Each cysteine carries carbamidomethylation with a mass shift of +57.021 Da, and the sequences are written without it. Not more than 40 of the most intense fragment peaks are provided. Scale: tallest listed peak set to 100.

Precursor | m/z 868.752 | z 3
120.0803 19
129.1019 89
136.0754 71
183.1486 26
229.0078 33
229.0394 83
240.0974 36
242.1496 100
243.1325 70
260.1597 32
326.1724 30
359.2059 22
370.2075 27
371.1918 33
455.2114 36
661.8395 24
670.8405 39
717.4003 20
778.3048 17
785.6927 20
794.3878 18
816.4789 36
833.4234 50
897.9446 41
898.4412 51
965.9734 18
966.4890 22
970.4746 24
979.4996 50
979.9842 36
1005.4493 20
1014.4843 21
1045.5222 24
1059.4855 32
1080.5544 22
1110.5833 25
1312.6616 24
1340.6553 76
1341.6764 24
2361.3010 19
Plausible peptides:
1. KRGFEVVYMTEPIDEYCVQQL [90%]
PTMs: only the fixed ones | Molecular formula: C116H178N28O36S2 | Theoretical neutral mass: 2603.2400 Da | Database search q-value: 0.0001 | Species: Homo sapiens | Precursor neutral mass: 2603.234 Da
Identified fragments:
120.0803 19 Imm-F
129.1019 89 unassigned
136.0754 71 Imm-Y
183.1486 26 unassigned
229.0078 33 unassigned
229.0394 83 unassigned
240.0974 36 unassigned
242.1496 100 y2-H2O
243.1325 70 y2-NH3
260.1597 32 y2
326.1724 30 internal-PID
359.2059 22 b6++
370.2075 27 y3-H2O
371.1918 33 y3-NH3
455.2114 36 internal-EPID
661.8395 24 b11-H2O++
670.8405 39 b11++
717.4003 20 b6
778.3048 17 internal-PIDEYC
785.6927 20 unassigned
794.3878 18 unassigned
816.4789 36 b7
833.4234 50 b14++
897.9446 41 b15++
898.4412 51 b15++ isotope
965.9734 18 unassigned
966.4890 22 unassigned
970.4746 24 b16-H2O++
979.4996 50 unassigned
979.9842 36 unassigned
1005.4493 20 unassigned
1014.4843 21 unassigned
1045.5222 24 unassigned
1059.4855 32 b17++
1080.5544 22 unassigned
1110.5833 25 b9
1312.6616 24 unassigned
1340.6553 76 b11
1341.6764 24 unassigned
2361.3010 19 unassigned

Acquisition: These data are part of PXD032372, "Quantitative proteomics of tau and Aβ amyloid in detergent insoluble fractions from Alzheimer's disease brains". Species: Homo sapiens. The sample: material: frontal cortex; clinical group: Alzheimer's disease. Cleavage enzyme: Lys-N. For these measurements the instrument was Orbitrap Eclipse and fragmentation was done by HCD.